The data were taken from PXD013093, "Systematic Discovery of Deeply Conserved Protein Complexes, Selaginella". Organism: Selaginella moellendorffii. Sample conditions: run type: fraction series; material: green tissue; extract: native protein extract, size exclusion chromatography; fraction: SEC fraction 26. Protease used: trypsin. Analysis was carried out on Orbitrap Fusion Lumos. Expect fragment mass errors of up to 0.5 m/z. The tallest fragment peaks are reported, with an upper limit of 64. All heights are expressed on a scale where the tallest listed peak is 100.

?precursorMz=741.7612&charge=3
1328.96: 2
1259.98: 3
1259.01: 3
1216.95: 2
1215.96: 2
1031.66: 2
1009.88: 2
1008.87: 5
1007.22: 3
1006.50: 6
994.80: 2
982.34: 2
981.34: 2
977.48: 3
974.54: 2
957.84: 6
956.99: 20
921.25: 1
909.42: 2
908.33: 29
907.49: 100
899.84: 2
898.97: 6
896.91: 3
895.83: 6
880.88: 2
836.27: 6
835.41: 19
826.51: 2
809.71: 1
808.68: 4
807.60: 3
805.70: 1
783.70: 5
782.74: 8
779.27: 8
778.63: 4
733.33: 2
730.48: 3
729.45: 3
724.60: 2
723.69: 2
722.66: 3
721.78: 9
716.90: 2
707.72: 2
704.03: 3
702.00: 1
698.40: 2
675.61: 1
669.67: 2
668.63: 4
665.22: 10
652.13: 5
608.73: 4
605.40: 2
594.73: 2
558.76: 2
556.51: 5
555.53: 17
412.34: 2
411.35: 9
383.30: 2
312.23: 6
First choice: DPVVPWVHWVLINIPPTLK
Confidence: 99%
Chemical formula: C110H167N25O24
Matched intensity: 65%
Observed mass: 2222.262 Da
Fragment annotation: 312.23 = b3, 411.35 = b4, 412.34 = b4 iso1, 555.53 = y5, 556.51 = y5 iso1, 608.73 = b10(2+), 665.22 = b11(2+), 668.63 = y6, 669.67 = y6 iso1, 721.78 = b12(2+), 778.63 = b13(2+), 782.74 = y7, 783.70 = y7 iso1, 835.41 = b14(2+), 895.83 = y8, 896.91 = y8 iso1, 907.49 = y15(2+), 956.99 = y16(2+), 1006.50 = y17(2+), 1008.87 = y9, 1009.88 = y9 iso1, 1215.96 = b10, 1216.95 = b10 iso1